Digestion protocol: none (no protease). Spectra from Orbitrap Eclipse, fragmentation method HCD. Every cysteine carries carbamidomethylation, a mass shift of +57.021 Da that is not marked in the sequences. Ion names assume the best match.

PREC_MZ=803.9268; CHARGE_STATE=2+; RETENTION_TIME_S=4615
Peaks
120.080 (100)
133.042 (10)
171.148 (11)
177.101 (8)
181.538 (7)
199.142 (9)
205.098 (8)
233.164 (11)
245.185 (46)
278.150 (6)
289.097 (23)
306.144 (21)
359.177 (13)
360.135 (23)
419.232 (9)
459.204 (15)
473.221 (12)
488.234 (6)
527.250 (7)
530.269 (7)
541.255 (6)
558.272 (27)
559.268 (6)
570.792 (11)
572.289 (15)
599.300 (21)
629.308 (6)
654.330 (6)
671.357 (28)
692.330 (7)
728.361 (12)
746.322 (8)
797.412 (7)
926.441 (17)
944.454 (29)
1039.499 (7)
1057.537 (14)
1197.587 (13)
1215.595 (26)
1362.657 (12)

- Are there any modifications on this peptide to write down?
  No modification to report.

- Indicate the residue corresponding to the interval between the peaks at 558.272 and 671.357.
  They sit 113.085 apart, and that matches leucine or isoleucine (L/I) (residue mass 113.084).

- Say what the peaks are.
  y2 = 245.185, b2 = 199.142, b3 = 359.177, b5 = 558.272, b6 = 671.357, b9 = 944.454, b10 = 1057.537, b12 = 1215.595, b13 = 1362.657, b6-NH3 = 654.330, b8-H2O = 797.412, b9-H2O = 926.441, b12-H2O = 1197.587, a2 = 171.148, internal-GF-CO = 177.101, internal-GF = 205.098, internal-CQ = 289.097, internal-TGF = 306.144, internal-CQA = 360.135, internal-ITGF = 419.232, internal-VCQA = 459.204, internal-CQAL = 473.221, immonium F = 120.080, immonium C(cam) = 133.042

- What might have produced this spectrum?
  VVCQALGSEITGFLL (near certain)